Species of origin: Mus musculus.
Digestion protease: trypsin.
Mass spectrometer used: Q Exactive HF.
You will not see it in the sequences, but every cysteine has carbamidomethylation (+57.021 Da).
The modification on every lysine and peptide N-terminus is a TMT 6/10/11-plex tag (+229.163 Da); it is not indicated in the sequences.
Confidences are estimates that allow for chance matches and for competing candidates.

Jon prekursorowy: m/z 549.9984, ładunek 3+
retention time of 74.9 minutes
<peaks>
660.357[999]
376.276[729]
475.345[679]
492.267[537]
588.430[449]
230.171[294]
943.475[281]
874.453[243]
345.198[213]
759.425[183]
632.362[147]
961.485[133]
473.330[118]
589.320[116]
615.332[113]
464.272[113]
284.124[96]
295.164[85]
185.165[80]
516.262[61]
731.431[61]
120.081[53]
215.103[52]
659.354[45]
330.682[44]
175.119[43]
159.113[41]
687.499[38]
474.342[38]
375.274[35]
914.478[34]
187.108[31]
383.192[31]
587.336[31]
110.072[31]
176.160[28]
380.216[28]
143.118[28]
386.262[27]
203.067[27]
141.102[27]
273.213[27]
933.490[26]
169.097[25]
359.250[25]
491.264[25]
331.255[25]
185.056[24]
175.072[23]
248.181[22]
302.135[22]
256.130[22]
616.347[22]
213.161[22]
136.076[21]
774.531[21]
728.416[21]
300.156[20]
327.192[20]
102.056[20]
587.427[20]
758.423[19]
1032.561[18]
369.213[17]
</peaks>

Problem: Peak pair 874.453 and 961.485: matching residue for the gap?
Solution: Peak-to-peak difference 87.032; matches serine (S), residue mass 87.032.

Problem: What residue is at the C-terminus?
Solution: Lysine, i.e. K.

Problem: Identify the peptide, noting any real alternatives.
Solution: DFPAVDSVLVK
How sure: confident

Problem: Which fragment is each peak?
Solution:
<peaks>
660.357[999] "b(4)"
376.276[729] "y(1)"
475.345[679] "y(2)"
492.267[537] "b(2)"
588.430[449] "y(3)"
230.171[294] "intact tag"
943.475[281] "b(7)-H2O"
874.453[243] "b(6)"
345.198[213] "b(1)"
759.425[183] "b(5)"
632.362[147] "a(4)"
961.485[133] "b(7)"
473.330[118] "?"
589.320[116] "b(3)"
615.332[113] "?"
464.272[113] "a(2)"
284.124[96] "int VDS-H2O"
295.164[85] "?"
185.165[80] "int VL-CO"
516.262[61] "?"
731.431[61] "a(5)"
120.081[53] "immonium F"
215.103[52] "int VD"
659.354[45] "?"
330.682[44] "?"
175.119[43] "?"
159.113[41] "int SV-CO"
687.499[38] "y(4)"
474.342[38] "?"
375.274[35] "?"
914.478[34] "?"
187.108[31] "int SV"
383.192[31] "int PAVD"
587.336[31] "?"
110.072[31] "?"
176.160[28] "?"
380.216[28] "?"
143.118[28] "?"
386.262[27] "?"
203.067[27] "int DS"
141.102[27] "int PA-CO"
273.213[27] "?"
933.490[26] "a(7)"
169.097[25] "int PA"
359.250[25] "y(1)-NH3"
491.264[25] "?"
331.255[25] "?"
185.056[24] "int DS-H2O"
175.072[23] "int DS-CO"
248.181[22] "?"
302.135[22] "int VDS"
256.130[22] "?"
616.347[22] "?"
213.161[22] "int VL"
136.076[21] "?"
774.531[21] "y(5)"
728.416[21] "?"
300.156[20] "?"
327.192[20] "?"
102.056[20] "?"
587.427[20] "?"
758.423[19] "?"
1032.561[18] "?"
369.213[17] "?"
</peaks>

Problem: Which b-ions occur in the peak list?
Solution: b1, b2, b3, b4, b5, b6 and b7.

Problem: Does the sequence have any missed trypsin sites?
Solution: There are none.

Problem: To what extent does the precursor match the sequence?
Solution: Expected m/z 549.9956; deviation +5.1 ppm.

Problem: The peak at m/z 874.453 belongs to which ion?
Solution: m/z 874.453 is identified as b(6), representing the first 6 residues (DFPAVD), charge 1+.